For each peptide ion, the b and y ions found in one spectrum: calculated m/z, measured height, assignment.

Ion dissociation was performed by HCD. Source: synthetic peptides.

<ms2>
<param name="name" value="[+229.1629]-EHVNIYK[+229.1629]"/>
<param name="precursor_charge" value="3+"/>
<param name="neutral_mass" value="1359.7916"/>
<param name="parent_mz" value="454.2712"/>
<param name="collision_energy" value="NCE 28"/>
<masses>248.639 270.173 298.174 326.715 355.195 359.213 376.276 383.737 411.737 493.269 496.272 539.339 595.340 652.423 709.383 766.466 822.467</masses>
<heights>0.09 0.02 0.12 0.01 1.00 0.03 0.34 0.01 0.21 0.02 0.39 0.67 0.12 0.16 0.07 0.13 0.02</heights>
<ion>"b2(2+)" "y2(2+)" "b3(2+)" "y3(2+)" "b4(2+)" "b1" "y1" "y4(2+)" "b5(2+)" "b6(2+)" "b2" "y2" "b3" "y3" "b4" "y4" "b5"</ion>
</ms2>

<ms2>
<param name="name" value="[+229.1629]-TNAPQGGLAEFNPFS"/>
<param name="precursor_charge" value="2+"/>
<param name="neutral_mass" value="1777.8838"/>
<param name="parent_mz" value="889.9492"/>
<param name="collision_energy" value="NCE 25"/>
<masses>253.118 350.171 445.261 464.214 516.298 611.282 741.409 798.431 855.452 968.536 1039.573 1168.616 1263.600 1315.684 1429.727</masses>
<heights>0.07 1.00 0.03 0.20 0.22 0.04 0.13 0.06 0.09 0.24 0.22 0.19 0.04 0.19 0.34</heights>
<ion>"y2" "y3" "b2" "y4" "b3" "y5" "b5" "b6" "b7" "b8" "b9" "b10" "y12" "b11" "b12"</ion>
</ms2>

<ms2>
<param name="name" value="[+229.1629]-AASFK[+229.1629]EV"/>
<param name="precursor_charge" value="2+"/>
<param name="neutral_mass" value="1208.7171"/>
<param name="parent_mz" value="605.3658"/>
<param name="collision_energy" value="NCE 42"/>
<masses>301.207 372.244 459.276 482.305 546.826 604.387 751.455 838.487 909.524</masses>
<heights>1.00 0.72 0.81 0.13 0.20 0.39 0.20 0.26 0.34</heights>
<ion>"b1" "b2" "b3" "b5(2+)" "b6(2+)" "y3" "y4" "y5" "y6"</ion>
</ms2>

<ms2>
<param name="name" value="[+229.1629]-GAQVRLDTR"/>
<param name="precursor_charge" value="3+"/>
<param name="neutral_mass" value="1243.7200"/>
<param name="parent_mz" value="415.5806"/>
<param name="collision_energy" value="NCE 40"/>
<masses>175.119 276.167 287.192 358.229 371.232 391.194 427.774 485.288 486.287 504.278 535.811 585.356 741.457</masses>
<heights>0.28 1.00 0.09 0.24 0.12 0.06 0.01 0.21 0.28 0.07 0.01 0.08 0.03</heights>
<ion>"y1" "y2" "b1" "b2" "b5(2+)" "y3" "b6(2+)" "b7(2+)" "b3" "y4" "b8(2+)" "b4" "b5"</ion>
</ms2>

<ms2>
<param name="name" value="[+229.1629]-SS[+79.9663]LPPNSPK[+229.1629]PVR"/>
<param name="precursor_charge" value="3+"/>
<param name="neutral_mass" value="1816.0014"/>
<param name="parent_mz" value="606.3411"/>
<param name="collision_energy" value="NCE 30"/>
<masses>175.119 317.202 371.240 413.279 456.795 484.201 562.343 597.285 610.869 667.411 723.892 750.910 821.952 825.551 1123.678 1220.731</masses>
<heights>0.17 0.08 0.08 0.10 0.09 0.11 0.15 0.11 1.00 0.47 0.07 0.02 0.06 0.03 0.03 0.02</heights>
<ion>"y1" "b1" "y3" "y5(2+)" "y6(2+)" "b2" "y8(2+)" "b3" "y9(2+)" "y10(2+)" "b9(2+)" "y11(2+)" "b11(2+)" "y5" "y8" "y9"</ion>
</ms2>

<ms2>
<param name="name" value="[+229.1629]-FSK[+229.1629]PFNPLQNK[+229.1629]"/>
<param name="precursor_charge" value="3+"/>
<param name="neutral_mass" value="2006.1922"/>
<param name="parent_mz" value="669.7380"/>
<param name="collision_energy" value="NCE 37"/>
<masses>376.276 377.239 411.268 414.761 459.794 464.271 490.319 533.328 590.350 593.843 618.377 638.876 695.418 731.461 759.448 772.472 815.988 816.469 821.529 828.514 942.557 1065.650 1089.625 1179.693 1186.678 1389.829</masses>
<heights>0.18 0.10 0.32 0.07 0.03 0.07 0.35 0.20 1.00 0.01 0.46 0.21 0.17 0.13 0.10 0.03 0.09 0.10 0.12 0.46 0.09 0.03 0.02 0.13 0.15 0.02</heights>
<ion>"y1" "b1" "b3(2+)" "y5(2+)" "b4(2+)" "b2" "y2" "b5(2+)" "b6(2+)" "y8(2+)" "y3" "b7(2+)" "b8(2+)" "y4" "b9(2+)" "y9(2+)" "y10(2+)" "b10(2+)" "b3" "y5" "y6" "b5" "y7" "b6" "y8" "b8"</ion>
</ms2>

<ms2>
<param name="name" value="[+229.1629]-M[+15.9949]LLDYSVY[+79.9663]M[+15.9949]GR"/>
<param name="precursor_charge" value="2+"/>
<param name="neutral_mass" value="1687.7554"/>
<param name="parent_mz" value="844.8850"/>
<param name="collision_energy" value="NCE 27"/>
<masses>175.119 232.140 377.206 490.290 603.374 622.206 718.401 721.274 808.306 881.464 968.496 971.369 1067.564 1086.396 1199.480 1310.594</masses>
<heights>0.22 0.18 0.46 0.27 0.31 0.14 1.00 0.07 0.17 0.18 0.09 0.79 0.14 0.17 0.12 0.06</heights>
<ion>"y1" "y2" "b1" "b2" "b3" "y4" "b4" "y5" "y6" "b5" "b6" "y7" "b7" "y8" "y9" "b8"</ion>
</ms2>

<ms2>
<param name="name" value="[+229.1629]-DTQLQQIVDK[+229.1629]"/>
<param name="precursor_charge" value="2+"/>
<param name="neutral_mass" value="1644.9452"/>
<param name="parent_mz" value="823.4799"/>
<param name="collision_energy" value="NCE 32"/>
<masses>345.197 376.276 446.245 491.303 574.303 590.371 687.387 703.455 815.446 831.514 943.505 959.572 1056.589 1072.656 1155.657 1200.715 1270.684 1301.763</masses>
<heights>0.31 1.00 0.16 0.30 0.40 0.35 0.34 0.22 0.66 0.20 0.38 0.22 0.25 0.14 0.16 0.06 0.35 0.11</heights>
<ion>"b1" "y1" "b2" "y2" "b3" "y3" "b4" "y4" "b5" "y5" "b6" "y6" "b7" "y7" "b8" "y8" "b9" "y9"</ion>
</ms2>

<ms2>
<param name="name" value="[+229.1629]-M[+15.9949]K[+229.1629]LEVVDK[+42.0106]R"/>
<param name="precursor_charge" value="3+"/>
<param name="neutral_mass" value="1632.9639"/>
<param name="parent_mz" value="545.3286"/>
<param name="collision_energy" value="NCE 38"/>
<masses>175.119 345.224 460.251 488.799 538.333 559.320 587.867 629.390 645.381 658.388 787.431 900.515</masses>
<heights>0.07 1.00 0.01 0.05 0.03 0.01 0.02 0.07 0.14 0.04 0.02 0.02</heights>
<ion>"y1" "y2" "y3" "b4(2+)" "b5(2+)" "y4" "b6(2+)" "y8(2+)" "b7(2+)" "y5" "y6" "y7"</ion>
</ms2>

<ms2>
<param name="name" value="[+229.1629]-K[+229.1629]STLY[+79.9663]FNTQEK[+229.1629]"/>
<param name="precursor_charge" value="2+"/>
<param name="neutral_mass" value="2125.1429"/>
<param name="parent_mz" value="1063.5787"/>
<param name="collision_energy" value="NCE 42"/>
<masses>376.276 505.318 566.314 587.428 633.377 674.460 734.425 775.508 848.468 888.592 995.536 1131.622</masses>
<heights>1.00 0.47 0.08 0.87 0.31 0.31 0.24 0.29 0.23 0.39 0.17 0.14</heights>
<ion>"y1" "y2" "b5(2+)" "b1" "y3" "b2" "y4" "b3" "y5" "b4" "y6" "b5"</ion>
</ms2>

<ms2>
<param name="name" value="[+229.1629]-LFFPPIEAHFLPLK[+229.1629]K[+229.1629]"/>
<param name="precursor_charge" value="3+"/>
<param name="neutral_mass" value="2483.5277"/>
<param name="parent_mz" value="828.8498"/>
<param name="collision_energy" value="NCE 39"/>
<masses>343.254 367.270 376.276 472.339 490.323 528.881 602.415 637.391 641.363 670.945 706.463 714.898 733.534 734.444 770.984 819.966 846.618 876.053 924.579 943.670 998.113 1056.755 1071.648 1073.623 1144.660 1203.823 1340.882 1411.919 1428.788 1541.872</masses>
<heights>0.49 0.02 0.34 0.26 0.60 0.14 0.13 1.00 0.24 0.11 0.08 0.10 0.15 0.09 0.03 0.04 0.05 0.05 0.26 0.92 0.03 0.20 0.03 0.16 0.30 0.12 0.03 0.02 0.02 0.02</heights>
<ion>"b1" "y2(2+)" "y1" "y4(2+)" "b2" "y5(2+)" "y6(2+)" "b3" "b9(2+)" "y7(2+)" "y8(2+)" "b10(2+)" "y2" "b4" "y9(2+)" "b12(2+)" "y3" "y11(2+)" "y12(2+)" "y4" "y13(2+)" "y5" "y14(2+)" "b7" "b8" "y6" "y7" "y8" "b10" "b11"</ion>
</ms2>

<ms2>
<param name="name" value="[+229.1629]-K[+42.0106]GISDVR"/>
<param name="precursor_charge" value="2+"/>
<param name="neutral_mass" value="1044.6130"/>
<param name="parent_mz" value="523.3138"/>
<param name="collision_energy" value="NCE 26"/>
<masses>175.119 274.187 386.724 400.276 457.297 476.246 570.381 646.352 657.413 772.440 871.509</masses>
<heights>0.15 1.00 0.01 0.06 0.01 0.01 0.04 0.05 0.01 0.56 0.07</heights>
<ion>"y1" "y2" "b5(2+)" "b1" "b2" "y4" "b3" "y6" "b4" "b5" "b6"</ion>
</ms2>